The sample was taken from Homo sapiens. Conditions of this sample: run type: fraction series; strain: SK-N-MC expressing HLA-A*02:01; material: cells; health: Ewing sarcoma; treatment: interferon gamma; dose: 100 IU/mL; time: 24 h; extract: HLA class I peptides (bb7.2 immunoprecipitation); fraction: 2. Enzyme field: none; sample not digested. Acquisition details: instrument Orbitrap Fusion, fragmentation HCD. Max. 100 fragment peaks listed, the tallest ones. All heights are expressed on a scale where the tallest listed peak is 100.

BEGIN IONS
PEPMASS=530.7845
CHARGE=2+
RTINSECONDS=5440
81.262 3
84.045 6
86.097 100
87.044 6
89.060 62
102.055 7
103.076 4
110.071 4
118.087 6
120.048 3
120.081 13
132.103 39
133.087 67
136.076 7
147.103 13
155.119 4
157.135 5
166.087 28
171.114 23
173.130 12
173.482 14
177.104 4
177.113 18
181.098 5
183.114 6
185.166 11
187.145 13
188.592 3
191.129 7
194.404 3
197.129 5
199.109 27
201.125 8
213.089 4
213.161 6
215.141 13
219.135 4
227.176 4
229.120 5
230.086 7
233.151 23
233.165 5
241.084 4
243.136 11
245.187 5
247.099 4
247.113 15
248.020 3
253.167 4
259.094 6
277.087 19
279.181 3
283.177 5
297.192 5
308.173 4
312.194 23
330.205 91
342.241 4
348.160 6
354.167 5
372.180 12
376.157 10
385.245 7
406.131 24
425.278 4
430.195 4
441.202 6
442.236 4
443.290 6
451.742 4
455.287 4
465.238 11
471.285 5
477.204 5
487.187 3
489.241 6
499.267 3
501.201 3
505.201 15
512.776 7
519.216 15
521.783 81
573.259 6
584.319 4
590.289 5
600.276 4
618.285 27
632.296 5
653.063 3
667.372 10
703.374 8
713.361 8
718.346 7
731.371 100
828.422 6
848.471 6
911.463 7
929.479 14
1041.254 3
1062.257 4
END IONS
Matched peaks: 132.103 [y1 +L]; 233.151 [y2 +T]; 330.205 [y3 +P]; 443.290 [y4 +L]; 247.113 [b2 +VM[Oxidation]]; 376.157 [b3 +E]; 505.201 [b4 +E]; 618.285 [b5 +L]; 731.371 [b6 +L]; 828.422 [b7 +P]; 929.479 [b8 +T]; 215.141 [y2-H2O]; 312.194 [y3-H2O]; 425.278 [y4-H2O]; 183.114 [b2-CH4SO]; 441.202 [b4-CH4SO]; 487.187 [b4-H2O]; 600.276 [b5-H2O]; 667.372 [b6-CH4SO]; 713.361 [b6-H2O]; 911.463 [b8-H2O]; 348.160 [a3]; 477.204 [a4]; 590.289 [a5]; 703.374 [a6]; 521.783 [prec-H2O++]; 171.114 [int(PT-CO)]; 181.098 [int(PT-H2O)]; 199.109 [int(PT)]; 227.176 [int(LL)]; 241.084 [int(EE-H2O)]; 243.136 [int(EL)]; 259.094 [int(EE)]; 277.087 [int(M[Oxidation]E)]; 354.167 [int(EEL-H2O)]; 372.180 [int(EEL)]; 406.131 [int(M[Oxidation]EE)]; 519.216 [int(M[Oxidation]EEL)]; 84.045 [imm. E-H2O]; 86.097 [imm. L/I]; 102.055 [imm. E]
Possible peptides:
#1 VM[Oxidation]EELLPTL | confident, 99%
Mods: oxidation on M2
Chemical formula: C47H81N9O16S
Precursor mass error: +2.1 ppm
Bonds covered: 7 of 8
Protein match: Protein Niban 1 (NIBAN1, Q9BZQ8)
Location: 245-253
Species: Homo sapiens
Measured neutral mass: 1059.554 Da